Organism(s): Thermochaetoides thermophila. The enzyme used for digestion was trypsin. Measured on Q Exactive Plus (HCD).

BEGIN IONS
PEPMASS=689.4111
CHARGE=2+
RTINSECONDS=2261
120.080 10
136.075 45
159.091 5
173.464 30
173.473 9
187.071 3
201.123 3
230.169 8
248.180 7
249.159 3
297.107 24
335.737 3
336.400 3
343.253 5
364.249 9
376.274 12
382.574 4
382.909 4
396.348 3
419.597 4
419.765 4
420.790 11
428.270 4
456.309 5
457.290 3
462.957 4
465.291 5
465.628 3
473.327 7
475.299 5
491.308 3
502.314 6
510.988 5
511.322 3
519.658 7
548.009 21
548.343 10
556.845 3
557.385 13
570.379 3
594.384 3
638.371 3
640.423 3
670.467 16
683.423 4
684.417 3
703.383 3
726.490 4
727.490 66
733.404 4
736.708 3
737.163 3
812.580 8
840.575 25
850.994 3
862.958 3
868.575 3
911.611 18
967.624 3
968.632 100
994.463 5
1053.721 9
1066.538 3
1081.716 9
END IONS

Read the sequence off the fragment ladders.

The precursor, m/z 689.4111 with charge state 2+, has neutral mass 1376.808 Da.

Stepping through the b ions from the N-terminus, beginning from a proton (1.007):
b1 343.253: +342.246 = L/I with the terminal +229.16
b3 557.385: +214.132 = a gap consistent with L/I + T
b4 670.467: +113.082 = L/I
b5 727.490: +57.023 = G
b6 840.575: +113.085 = L/I
b7 911.611: +71.036 = A
b8 968.632: +57.021 = G
b9 1081.716: +113.084 = L/I
From the final b ion to the whole peptide (MH+ minus water): 278.09 = a gap consistent with D + Y, or M + M(+15.99)

Partial sequence: (tmt)-L<214.132>LGLAGL<278.09>. L is written for L/I.

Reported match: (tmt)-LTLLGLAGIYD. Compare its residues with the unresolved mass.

214.132 Da is TL, whose residues add up to 214.132.
278.09 Da is YD, whose residues add up to 278.090.
The peptide's calculated mass is 1376.812 Da.

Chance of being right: 0.99
Assignments: 136.075 (Imm-Y), 230.169 (intact tag), 297.107 (y2), 343.253 (b1), 557.385 (b3), 670.467 (b4), 727.490 (b5), 812.580 (a6), 840.575 (b6), 911.611 (b7), 968.632 (b8), 1053.721 (a9), 1081.716 (b9)